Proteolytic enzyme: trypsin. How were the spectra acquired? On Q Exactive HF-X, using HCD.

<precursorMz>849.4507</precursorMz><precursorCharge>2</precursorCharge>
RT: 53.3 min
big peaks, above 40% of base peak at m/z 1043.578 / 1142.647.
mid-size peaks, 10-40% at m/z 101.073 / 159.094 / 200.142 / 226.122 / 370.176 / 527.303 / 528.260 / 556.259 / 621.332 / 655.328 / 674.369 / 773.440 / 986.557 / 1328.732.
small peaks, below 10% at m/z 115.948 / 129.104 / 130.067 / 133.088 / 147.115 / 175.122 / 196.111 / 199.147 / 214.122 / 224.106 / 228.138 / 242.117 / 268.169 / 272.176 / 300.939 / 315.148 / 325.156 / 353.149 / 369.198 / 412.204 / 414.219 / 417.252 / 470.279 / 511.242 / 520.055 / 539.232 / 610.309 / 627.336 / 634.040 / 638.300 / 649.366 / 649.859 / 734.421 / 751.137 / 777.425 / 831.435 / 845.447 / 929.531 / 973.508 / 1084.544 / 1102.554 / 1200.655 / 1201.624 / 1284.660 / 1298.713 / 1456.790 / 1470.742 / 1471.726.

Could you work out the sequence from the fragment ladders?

The precursor appears at m/z 849.4507 with charge 2+; its neutral mass is 1696.887 Da.

Beginning at water plus a proton (19.018), read the y ions from the C-terminus:
y1 175.122: +156.104 = R
y2 272.176: +97.054 = P
y4 470.279: +198.103 = a gap that fits P + T (order open)
y5 527.303: +57.024 = G
y6 674.369: +147.066 = F
y7 773.440: +99.071 = V
y 929.531: +156.091 = a gap that fits R, or G + V (order open)
y 986.557: +57.026 = G
y 1043.578: +57.021 = G
y 1142.647: +99.069 = V
y 1328.732: +186.085 = W
y 1456.790: +128.058 = Q
Step from the final y ion to the whole peptide (MH+): 241.10 = a gap (residues unknown)

With a proton (1.007) as the starting point, the b ladder from the N-terminus reads:
b 242.117: +241.110 = a gap (residues unknown)
b 370.176: +128.059 = Q
b 556.259: +186.083 = W
b 655.328: +99.069 = V

Together the steps give [241.110]QWVGG[156.091]VFG[198.103]PR, with each open stretch written as its mass.

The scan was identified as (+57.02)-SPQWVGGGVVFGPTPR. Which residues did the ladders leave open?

241.110: (+57.02)-SP, 241.106 by calculation
156.091: GV, 156.090 by calculation
198.103: PT, 198.100 by calculation
The whole peptide comes to 1696.869 Da, against 1696.887 measured.

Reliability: 0.85
Labelled peaks: 101.073 (Imm-Q), 159.094 (Imm-W), 175.122 (y1), 199.147 (internal VV), 214.122 (a2), 224.106 (b2-H2O), 226.122 (internal PQ), 242.117 (b2), 272.176 (y2), 315.148 (internal QW), 353.149 (b3-NH3), 370.176 (b3), 412.204 (internal PQW), 414.219 (internal QWV), 470.279 (y4), 527.303 (y5), 528.260 (a4), 539.232 (b4-NH3), 556.259 (b4), 627.336 (a5), 638.300 (b5-NH3), 655.328 (b5), 674.369 (y6), 773.440 (y7), 777.425 (y15^2), 929.531 (y9), 986.557 (y10), 1043.578 (y11), 1142.647 (y12), 1328.732 (y13), 1456.790 (y14)